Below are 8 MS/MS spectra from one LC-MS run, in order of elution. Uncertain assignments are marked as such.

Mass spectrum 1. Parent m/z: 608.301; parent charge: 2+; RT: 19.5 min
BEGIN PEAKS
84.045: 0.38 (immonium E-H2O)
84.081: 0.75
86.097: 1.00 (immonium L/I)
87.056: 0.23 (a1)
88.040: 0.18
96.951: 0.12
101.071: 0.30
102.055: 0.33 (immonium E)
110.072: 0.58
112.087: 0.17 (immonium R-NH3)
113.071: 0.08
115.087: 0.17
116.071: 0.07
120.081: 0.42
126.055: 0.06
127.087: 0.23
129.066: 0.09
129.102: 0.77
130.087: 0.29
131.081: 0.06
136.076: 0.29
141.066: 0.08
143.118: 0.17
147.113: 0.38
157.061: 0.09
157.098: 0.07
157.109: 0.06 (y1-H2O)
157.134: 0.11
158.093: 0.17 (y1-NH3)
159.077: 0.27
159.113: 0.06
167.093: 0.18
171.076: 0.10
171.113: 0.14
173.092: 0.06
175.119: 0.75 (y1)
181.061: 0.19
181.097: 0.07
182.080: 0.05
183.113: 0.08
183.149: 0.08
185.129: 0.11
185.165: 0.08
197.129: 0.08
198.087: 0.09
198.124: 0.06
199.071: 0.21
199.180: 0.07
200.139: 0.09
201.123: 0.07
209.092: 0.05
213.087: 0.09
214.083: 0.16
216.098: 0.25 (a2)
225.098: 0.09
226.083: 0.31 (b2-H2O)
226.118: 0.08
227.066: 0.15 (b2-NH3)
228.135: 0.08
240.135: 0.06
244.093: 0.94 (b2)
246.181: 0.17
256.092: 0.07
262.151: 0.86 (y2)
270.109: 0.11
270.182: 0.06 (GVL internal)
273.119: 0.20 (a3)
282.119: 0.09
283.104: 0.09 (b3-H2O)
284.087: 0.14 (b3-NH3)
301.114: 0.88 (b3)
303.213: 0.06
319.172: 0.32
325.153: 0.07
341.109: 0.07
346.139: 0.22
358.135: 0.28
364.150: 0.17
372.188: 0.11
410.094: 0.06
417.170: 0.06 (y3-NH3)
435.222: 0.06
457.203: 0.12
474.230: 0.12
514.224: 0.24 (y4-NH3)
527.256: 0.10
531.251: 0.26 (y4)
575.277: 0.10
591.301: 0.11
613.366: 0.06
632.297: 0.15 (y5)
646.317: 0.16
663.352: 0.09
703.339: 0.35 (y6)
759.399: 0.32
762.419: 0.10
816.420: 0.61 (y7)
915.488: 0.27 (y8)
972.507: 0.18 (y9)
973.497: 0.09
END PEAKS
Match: NEGVLATPD(+57.02)SR
Conf.: likely, 70%

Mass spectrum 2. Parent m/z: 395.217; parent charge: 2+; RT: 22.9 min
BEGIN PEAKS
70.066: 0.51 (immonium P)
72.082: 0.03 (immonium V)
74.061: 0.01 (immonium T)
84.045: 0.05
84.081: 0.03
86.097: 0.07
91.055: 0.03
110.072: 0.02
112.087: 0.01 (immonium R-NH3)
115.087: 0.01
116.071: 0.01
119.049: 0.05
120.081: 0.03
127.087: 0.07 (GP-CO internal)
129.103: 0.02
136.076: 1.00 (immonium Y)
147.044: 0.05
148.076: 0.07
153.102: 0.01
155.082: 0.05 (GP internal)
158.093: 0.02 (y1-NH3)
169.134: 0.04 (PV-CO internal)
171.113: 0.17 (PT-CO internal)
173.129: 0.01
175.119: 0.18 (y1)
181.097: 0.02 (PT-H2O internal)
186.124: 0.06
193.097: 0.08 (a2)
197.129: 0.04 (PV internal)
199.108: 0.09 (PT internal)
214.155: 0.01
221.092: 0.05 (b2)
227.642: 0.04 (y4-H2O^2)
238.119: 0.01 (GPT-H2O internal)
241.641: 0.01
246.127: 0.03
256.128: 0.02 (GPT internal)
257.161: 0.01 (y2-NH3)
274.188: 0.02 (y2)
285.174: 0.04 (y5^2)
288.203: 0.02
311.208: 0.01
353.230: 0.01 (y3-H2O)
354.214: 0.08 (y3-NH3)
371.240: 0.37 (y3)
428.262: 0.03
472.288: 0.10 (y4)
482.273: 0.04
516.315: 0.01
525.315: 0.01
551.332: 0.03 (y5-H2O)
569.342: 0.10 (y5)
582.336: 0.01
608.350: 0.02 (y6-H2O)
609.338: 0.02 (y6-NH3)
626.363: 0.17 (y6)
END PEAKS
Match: YGPTPVR
Conf.: near certain, 99%
Modifications: none | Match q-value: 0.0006

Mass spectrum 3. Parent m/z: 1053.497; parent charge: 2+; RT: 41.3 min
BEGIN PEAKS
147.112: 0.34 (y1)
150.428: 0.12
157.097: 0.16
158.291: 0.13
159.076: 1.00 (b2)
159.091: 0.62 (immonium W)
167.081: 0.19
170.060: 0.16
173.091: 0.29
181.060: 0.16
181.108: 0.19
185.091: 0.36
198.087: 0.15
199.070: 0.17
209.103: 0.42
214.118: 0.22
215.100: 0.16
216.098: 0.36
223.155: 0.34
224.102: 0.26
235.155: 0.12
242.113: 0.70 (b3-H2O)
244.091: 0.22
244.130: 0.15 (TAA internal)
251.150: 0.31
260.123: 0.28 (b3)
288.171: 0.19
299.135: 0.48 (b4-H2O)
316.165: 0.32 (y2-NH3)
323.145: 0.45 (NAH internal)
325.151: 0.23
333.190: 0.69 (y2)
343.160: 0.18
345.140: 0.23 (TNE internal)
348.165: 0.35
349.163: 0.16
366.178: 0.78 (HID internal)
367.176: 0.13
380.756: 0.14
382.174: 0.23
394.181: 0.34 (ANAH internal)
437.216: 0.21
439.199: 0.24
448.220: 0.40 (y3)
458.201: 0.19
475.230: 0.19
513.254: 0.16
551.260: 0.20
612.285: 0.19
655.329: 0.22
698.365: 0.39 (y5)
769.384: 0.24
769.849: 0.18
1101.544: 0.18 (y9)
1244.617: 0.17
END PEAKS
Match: SATGTTNETAAFANAHIDWK
Conf.: very likely, 90%
Modifications: none | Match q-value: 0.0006

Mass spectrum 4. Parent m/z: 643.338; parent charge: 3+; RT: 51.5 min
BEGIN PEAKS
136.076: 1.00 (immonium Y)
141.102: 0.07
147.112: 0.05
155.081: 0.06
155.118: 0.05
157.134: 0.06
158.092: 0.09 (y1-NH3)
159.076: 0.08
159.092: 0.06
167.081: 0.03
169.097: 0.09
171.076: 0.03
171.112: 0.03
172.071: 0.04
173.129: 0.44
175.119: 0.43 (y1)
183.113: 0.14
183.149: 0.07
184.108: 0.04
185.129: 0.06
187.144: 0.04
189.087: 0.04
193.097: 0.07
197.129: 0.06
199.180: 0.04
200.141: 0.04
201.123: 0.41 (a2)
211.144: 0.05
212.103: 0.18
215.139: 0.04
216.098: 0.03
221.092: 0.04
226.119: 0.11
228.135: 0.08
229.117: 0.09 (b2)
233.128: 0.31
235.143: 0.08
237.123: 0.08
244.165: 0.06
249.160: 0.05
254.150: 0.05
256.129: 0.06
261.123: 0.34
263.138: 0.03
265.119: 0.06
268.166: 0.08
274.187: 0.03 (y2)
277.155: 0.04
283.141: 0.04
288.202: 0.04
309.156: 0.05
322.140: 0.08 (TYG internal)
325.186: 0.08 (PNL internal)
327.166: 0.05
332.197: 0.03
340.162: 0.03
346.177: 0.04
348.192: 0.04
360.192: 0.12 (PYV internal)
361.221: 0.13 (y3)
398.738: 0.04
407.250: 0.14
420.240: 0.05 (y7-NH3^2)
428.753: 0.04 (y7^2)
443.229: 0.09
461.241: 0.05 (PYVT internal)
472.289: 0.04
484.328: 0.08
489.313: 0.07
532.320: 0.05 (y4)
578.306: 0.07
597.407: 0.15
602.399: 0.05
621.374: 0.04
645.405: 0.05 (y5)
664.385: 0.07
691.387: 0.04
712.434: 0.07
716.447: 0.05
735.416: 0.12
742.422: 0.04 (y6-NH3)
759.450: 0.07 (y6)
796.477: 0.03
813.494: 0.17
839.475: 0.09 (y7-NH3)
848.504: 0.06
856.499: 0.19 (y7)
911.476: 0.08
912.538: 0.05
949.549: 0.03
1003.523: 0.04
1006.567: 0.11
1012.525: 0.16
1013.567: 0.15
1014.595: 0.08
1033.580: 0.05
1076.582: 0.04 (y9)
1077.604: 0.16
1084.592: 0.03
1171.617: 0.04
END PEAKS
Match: VEPYVTYGYPNLK(+43.01)SVR
Conf.: very likely, 85%
Modifications: carbamylation on K13 | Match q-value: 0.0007

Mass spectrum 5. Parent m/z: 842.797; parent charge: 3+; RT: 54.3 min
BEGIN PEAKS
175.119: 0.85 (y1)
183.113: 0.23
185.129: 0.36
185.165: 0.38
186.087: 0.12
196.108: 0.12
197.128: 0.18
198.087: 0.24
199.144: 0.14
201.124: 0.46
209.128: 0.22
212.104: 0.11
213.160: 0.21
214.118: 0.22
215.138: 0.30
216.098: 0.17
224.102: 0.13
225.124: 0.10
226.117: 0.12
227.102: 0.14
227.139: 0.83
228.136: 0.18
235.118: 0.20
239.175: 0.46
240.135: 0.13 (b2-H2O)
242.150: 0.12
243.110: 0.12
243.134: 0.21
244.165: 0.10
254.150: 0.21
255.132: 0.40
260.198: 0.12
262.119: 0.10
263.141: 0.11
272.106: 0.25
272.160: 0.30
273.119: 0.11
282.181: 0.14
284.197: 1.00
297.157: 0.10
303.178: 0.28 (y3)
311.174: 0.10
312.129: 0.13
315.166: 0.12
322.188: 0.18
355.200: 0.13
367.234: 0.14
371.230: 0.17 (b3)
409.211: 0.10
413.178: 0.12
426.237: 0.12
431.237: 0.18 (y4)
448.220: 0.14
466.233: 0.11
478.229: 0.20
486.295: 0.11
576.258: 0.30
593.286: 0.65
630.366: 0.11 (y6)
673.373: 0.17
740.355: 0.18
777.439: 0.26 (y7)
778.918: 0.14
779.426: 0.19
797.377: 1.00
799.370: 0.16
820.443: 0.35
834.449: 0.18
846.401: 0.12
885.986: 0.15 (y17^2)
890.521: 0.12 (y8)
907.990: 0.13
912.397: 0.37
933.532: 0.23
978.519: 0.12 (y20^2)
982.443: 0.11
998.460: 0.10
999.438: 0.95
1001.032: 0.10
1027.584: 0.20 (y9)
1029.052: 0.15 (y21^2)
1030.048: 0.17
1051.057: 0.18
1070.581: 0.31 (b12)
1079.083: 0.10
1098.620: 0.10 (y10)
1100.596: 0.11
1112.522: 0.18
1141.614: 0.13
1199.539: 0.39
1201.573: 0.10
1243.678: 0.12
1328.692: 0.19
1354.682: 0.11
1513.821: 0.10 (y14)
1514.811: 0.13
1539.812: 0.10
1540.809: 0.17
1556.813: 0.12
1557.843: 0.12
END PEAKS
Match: (+57.02)-VTIVTGGASGIGKETAHLFAKQGAR
Conf.: toss-up, 50%

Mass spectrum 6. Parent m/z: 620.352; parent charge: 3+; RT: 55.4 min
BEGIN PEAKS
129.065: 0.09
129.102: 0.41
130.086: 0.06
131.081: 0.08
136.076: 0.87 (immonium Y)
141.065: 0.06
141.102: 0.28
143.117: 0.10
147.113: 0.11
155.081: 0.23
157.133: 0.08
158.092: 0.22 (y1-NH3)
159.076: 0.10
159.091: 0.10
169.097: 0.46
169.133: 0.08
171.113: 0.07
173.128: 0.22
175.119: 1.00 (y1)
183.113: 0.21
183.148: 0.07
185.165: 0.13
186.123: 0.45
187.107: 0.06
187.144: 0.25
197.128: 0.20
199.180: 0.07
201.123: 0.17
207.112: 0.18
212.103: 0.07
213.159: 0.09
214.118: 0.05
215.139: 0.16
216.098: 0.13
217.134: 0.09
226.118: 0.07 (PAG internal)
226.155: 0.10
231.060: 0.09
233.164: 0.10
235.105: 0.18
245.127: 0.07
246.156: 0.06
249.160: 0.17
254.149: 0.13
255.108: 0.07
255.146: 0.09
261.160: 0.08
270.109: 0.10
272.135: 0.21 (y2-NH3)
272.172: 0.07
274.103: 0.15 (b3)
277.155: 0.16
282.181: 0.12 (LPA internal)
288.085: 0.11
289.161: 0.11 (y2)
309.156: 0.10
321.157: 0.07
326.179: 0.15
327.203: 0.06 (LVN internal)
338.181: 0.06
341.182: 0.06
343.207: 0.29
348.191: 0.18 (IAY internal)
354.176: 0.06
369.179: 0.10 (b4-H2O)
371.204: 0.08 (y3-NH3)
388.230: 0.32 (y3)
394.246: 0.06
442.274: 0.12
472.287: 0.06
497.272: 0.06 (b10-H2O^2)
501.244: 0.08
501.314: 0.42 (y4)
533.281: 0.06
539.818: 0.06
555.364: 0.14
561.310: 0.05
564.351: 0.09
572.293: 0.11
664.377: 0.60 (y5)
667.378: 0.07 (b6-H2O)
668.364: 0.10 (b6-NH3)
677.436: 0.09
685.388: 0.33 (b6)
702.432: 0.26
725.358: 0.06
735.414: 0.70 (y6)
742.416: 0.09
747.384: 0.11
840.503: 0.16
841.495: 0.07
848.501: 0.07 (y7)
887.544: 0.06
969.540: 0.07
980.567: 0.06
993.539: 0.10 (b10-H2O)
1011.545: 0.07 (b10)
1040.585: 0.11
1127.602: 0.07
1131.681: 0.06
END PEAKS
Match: GDTIK(+57.02)LPAGTIAYLVNR
Conf.: likely, 70%

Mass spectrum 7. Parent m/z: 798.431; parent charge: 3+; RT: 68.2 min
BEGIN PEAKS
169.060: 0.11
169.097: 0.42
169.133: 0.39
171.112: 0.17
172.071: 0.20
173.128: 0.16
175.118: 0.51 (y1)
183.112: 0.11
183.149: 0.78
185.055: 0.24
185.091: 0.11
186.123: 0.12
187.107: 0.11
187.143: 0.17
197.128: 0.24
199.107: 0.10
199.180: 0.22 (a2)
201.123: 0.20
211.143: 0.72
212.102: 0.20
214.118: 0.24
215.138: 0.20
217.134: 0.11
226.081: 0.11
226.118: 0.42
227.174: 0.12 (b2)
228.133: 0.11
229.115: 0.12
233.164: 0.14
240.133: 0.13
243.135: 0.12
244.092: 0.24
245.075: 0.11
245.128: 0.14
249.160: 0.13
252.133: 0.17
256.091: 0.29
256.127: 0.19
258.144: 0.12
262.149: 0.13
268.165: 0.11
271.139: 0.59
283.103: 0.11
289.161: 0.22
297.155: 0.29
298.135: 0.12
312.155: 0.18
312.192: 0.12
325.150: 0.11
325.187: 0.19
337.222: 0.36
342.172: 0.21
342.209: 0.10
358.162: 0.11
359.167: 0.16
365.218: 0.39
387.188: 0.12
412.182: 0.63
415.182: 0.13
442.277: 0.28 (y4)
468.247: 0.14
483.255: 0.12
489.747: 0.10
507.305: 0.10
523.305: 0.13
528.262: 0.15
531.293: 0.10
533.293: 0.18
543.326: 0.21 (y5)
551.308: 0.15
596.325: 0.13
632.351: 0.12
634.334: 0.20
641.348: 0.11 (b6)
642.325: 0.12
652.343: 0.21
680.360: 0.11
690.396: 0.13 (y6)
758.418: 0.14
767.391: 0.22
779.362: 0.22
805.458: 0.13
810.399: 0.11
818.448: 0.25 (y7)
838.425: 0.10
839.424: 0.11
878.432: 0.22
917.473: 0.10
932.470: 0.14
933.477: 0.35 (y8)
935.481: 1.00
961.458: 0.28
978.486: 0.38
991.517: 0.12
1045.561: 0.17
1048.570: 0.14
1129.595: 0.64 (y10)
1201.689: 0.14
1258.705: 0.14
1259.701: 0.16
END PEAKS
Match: LLDELGIPAQDVPVDQFTPLGR
Conf.: very likely, 90%
Modifications: none | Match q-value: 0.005

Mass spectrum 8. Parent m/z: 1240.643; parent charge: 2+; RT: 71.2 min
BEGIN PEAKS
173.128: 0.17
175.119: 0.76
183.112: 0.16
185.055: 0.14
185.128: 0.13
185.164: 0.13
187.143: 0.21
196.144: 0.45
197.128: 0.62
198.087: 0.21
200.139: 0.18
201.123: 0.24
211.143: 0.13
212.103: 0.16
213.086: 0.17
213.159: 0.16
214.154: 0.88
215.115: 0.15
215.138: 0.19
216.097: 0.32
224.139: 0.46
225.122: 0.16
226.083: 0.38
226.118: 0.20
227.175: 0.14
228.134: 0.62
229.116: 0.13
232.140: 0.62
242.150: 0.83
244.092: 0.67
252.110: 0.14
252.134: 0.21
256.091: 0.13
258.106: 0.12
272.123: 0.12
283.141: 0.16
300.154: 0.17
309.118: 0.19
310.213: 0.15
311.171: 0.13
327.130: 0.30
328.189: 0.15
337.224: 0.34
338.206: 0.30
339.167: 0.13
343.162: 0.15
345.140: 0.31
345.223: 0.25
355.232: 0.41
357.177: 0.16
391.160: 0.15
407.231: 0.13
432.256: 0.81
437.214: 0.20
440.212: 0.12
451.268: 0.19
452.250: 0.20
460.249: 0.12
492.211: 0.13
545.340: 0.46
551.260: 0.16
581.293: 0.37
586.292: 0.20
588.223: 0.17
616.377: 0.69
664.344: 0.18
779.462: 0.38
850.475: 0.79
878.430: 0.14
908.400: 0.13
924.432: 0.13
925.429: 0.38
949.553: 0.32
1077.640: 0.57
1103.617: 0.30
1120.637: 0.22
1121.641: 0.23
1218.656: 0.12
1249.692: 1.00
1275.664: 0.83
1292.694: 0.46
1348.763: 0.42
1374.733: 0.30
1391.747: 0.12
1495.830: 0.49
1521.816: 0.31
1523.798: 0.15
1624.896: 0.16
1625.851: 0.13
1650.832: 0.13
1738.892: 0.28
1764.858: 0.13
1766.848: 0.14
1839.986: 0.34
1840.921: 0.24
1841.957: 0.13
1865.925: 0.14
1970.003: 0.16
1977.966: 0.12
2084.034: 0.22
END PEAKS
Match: unknown

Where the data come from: Enzyme used for proteolysis: trypsin. These are HCD spectra.